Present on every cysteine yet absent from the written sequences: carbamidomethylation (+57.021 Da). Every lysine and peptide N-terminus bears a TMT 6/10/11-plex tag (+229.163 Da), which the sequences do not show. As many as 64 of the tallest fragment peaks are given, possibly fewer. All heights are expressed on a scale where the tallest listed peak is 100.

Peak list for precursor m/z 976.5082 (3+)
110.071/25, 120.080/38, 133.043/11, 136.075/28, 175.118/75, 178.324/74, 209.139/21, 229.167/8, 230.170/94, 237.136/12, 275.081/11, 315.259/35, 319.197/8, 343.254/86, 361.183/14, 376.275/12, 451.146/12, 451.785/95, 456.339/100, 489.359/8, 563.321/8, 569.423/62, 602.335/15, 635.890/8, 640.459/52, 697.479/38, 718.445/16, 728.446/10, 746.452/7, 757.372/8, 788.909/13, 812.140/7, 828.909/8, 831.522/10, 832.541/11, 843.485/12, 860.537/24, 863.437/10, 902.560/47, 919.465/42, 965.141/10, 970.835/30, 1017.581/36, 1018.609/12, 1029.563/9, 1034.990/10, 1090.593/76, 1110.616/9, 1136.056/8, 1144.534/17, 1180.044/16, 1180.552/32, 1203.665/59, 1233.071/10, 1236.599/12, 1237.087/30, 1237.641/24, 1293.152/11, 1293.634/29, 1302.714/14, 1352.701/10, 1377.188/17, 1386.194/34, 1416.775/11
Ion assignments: 175.118 y1, 361.183 y3, 718.445 y4, 831.522 y5, 902.560 y6, 451.785 y6^2+, 1017.581 y7, 1203.665 y8, 602.335 y8^2+, 1302.714 y9, 1416.775 y10, 788.909 y11^2+, 919.465 y13^2+, 1144.534 y17^2+, 1180.044 y18^2+, 1236.599 y19^2+, 1293.152 y20^2+, 343.254 b1, 456.339 b2, 569.423 b3, 640.459 b4, 697.479 b5, 860.537 b6, 1090.593 b8, 1377.188 b20^2+, 315.259 a1, 970.835 parent-NH3^3+, 275.081 int(NC), 451.146 int(GYDD), 120.080 immonium F, 133.043 immonium C(cam), 136.075 immonium Y, 230.170 cleaved tag, 1180.552 y18^2+ isotope
Possible peptides:
1. LLLAGYDDFNCNVWDALKADR - secure, 99%
Modified residues: only the fixed ones; Chemical formula: C126[13C]8H205N31[15N]2O38S; Cleavages seen: 17 of 20; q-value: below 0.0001; Precursor neutral mass: 2926.503 Da

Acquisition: Sample: Homo sapiens. The sample: material: cultured cells. The proteins had been digested by trypsin. Mass spectrometer: Orbitrap Fusion Lumos. Fragmentation method: HCD.